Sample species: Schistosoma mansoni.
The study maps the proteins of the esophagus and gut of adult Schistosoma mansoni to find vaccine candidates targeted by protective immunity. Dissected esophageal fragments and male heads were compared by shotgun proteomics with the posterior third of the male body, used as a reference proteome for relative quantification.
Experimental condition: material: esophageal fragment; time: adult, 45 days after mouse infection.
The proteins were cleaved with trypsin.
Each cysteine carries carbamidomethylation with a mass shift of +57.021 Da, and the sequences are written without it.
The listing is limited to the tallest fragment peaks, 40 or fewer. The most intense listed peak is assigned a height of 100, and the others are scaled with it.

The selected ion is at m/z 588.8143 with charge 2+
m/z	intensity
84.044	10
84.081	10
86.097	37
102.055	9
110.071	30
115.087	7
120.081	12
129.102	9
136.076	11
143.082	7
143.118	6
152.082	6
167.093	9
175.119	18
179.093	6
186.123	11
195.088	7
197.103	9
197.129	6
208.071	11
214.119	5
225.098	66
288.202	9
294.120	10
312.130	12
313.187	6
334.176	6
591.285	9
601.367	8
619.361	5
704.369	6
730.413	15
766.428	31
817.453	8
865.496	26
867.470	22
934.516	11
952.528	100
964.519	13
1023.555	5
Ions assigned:
mz,ion
86.097,Imm-L/I
110.071,Imm-H
120.081,Imm-F
175.119,y1+
197.103,a2+
225.098,b2+
294.120,b3-H2O+
312.130,b3+
334.176,int. SVF
619.361,y5+
766.428,y6+
865.496,y7+
934.516,y8-H2O+
952.528,y8+
Best candidate: SHSVFMITVR
Conf.: 0.99
Competing matches: nothing close
Elemental formula: C52H85N15O14S; Theoretical neutral mass: 1175.6121 Da; Bond coverage: 5 of 9; Source protein: Kinesin heavy chain (A0A3Q0KBF8); Protein's organism: Schistosoma mansoni; Order taken from the database: S1-H2, M6-V9